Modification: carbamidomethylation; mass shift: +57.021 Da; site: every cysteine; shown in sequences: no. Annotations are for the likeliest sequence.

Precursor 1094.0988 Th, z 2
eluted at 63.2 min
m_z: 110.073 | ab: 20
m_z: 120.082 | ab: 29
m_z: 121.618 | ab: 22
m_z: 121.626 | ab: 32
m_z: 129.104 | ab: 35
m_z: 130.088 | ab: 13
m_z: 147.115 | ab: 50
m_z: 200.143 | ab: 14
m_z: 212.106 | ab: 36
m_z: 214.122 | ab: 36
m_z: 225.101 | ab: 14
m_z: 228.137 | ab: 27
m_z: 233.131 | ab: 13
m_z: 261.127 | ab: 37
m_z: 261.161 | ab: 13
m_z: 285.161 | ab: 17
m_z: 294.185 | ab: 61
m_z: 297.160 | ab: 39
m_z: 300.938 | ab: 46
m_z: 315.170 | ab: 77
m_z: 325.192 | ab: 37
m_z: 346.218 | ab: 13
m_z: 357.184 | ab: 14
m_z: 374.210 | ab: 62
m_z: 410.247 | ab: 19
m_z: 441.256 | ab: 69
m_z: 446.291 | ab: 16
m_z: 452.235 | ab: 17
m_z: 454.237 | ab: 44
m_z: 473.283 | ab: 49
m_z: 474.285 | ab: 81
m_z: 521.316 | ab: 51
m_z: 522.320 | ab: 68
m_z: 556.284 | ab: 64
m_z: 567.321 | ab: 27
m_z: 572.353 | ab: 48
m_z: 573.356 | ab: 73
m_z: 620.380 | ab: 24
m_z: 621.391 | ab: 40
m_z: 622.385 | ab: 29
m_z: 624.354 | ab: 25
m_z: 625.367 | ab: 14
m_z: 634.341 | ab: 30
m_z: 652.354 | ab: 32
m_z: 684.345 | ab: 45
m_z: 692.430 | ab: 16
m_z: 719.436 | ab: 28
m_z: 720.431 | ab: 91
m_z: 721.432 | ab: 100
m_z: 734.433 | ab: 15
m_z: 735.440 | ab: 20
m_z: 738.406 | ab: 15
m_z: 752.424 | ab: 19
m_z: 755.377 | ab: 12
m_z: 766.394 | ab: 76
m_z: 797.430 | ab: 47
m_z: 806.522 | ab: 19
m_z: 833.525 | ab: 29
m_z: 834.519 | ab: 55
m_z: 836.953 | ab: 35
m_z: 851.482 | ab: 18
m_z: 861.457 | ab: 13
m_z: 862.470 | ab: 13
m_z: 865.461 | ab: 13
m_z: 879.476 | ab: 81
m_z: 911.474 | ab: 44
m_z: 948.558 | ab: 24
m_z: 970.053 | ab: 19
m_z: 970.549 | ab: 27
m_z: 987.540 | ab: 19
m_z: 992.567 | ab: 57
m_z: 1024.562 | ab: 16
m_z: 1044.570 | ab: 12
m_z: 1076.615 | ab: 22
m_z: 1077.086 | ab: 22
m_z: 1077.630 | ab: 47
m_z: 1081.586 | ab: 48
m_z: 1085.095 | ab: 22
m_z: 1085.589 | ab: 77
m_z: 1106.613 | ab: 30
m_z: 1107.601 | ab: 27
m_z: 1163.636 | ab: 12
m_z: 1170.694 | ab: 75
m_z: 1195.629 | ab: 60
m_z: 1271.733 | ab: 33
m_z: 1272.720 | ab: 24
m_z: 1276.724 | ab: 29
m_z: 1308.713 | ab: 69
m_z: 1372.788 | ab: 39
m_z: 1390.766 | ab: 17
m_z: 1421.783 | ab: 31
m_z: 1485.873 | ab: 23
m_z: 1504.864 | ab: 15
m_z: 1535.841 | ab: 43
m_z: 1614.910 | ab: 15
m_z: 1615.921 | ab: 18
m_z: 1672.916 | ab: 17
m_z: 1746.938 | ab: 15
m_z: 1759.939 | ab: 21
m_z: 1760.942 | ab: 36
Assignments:
y1 +K 147.115
y2 +F 294.185
y3 +F 441.256
y4 +D 556.284
y5 +Q 684.345
y6 +L 797.430
y7 +N 911.474
y8 +L 1024.562
y9 +G 1081.586
y10 +N 1195.629
y11 +L 1308.713
y13 +NI 1535.841
y14 +H 1672.916
y14++ 836.953
y15 +S 1759.939
y17++ +TI 987.540
y18++ +N 1044.570
b2 +VN 214.122
b3 +T 315.170
b6 +ISH 652.354
b7 +N 766.394
b8 +I 879.476
b9 +L 992.567
b10 +N 1106.613
b11 +G 1163.636
b12 +L 1276.724
b13 +N 1390.766
b14++ +L 752.424
b16 +QD 1746.938
y1-H2O 129.104
y1-NH3 130.088
b3-H2O 297.160
b4-H2O 410.247
b6-H2O 634.341
b16-NH3++ 865.461
a6 624.354
a8 851.482
p-H2O++ 1085.095
p-NH3++ 1085.589
internal-NI-CO 200.143
internal-SH 225.101
internal-NI 228.137
internal-LNG 285.161
internal-LQD 357.184
H immonium 110.073
F immonium 120.082
y15 isotope 1760.942
Match: VNTISHNILNGLNLQDFFK (confidence 99%)
Modified residues: none
Chemical formula: C99H155N27O29
Error: +15.8 ppm
Intensity explained: 48%
Bonds covered: 18 of 18
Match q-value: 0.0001

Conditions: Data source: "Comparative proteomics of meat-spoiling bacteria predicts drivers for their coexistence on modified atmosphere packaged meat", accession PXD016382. Experimental condition: material: bacterial cells; medium: meat simulation medium; time: exponential growth phase. Proteins were proteolysed with trypsin. Spectra were acquired by HCD fragmentation; the instrument was Q Exactive HF-X.